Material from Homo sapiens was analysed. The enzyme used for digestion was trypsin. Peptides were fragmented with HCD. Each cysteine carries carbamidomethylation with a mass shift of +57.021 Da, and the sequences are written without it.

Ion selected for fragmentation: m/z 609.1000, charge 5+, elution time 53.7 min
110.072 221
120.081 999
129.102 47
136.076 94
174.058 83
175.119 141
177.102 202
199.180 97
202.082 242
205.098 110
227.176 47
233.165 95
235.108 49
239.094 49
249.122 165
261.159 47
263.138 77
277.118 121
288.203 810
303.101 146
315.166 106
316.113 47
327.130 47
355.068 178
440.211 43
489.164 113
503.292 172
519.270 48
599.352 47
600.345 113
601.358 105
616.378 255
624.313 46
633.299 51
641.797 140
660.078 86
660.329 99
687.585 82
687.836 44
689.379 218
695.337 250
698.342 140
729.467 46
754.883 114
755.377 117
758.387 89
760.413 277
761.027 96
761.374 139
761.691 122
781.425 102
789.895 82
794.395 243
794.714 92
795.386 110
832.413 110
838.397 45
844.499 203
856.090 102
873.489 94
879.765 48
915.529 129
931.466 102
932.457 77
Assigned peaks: 175.119 [y1] | 288.203 [y2] | 695.337 [y5] | 794.395 [y6] | 931.466 [y7] | 761.691 [y19^3] | 794.714 [y20^3] | 832.413 [y21^3] | 856.090 [y22^3] | 879.765 [y23^3] | 660.329 [b7] | 110.072 [imm H] | 120.081 [imm F] | 136.076 [imm Y]
Proposed sequence: AGFEAAIVHNVHSDDLVSM[Oxidation]THVYEDLR
ID confidence: fairly high, 85%
Other possibilities: something unlisted - very low, 15%
PTMs: oxidation on M19; Calculated monoisotopic mass: 3040.4349 Da; Error: +9.4 ppm; Cleavages seen: 10 of 26; Observed mass: 3040.464 Da; Order not shown by the fragments: A1-E4, H9-T20, Y23-D25